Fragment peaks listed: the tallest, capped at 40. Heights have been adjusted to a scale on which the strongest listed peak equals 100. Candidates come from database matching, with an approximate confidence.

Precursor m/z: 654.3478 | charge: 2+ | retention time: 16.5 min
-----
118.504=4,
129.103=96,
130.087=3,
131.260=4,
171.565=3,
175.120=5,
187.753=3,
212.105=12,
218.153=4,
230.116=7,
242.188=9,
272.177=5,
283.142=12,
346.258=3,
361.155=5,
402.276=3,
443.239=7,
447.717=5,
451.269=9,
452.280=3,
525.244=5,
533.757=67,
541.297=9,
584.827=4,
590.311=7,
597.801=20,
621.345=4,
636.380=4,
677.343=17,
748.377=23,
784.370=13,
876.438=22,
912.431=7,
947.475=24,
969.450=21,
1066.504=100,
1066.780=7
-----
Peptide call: IKPGQMSDIYR, 99%
Modifications: none | Chemical formula: C57H94N16O17S | Monoisotopic mass: 1306.6704 Da | Share of listed intensity explained: 49% | Cleavages seen: 7 of 10 | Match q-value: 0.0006 | From protein: Uncharacterized protein (C3Y92_05655, A0A4P6HJV3) | Protein positions: 175-185 | Residues whose order the peaks leave open: M6-D8, I9-Y10
Explained peaks: y1 175.120, b2 242.188, int PGQ 283.142, y7-H2O++ 447.717, y3 451.269, y9-NH3++ 525.244, y9++ 533.757, y10++ 597.801, y6 784.370, y7 912.431, y8 969.450, y9 1066.504
Probable second peptide in the scan: ASAMAQASFGNPR [z=2] - b3 230.116, b4 361.155, y4 443.239, y5 590.311, y6 677.343, y7 748.377, y8 876.438, y9 947.475

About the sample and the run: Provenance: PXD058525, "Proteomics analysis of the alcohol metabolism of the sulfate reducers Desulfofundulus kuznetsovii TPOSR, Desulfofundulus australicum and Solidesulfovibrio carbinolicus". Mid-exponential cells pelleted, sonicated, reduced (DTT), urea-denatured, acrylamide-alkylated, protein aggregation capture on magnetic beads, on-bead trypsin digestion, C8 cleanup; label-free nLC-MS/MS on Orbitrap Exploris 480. Experimental condition: material: cells; genotype: wild type; treatment: electron donor: ethanol; dose: 20 mM; medium: sulfate basal medium with cobalt and vitamin B12; time: mid-exponential phase. The proteins had been digested by trypsin. The measurements used Orbitrap Exploris 480 as the mass spectrometer and HCD for fragmentation.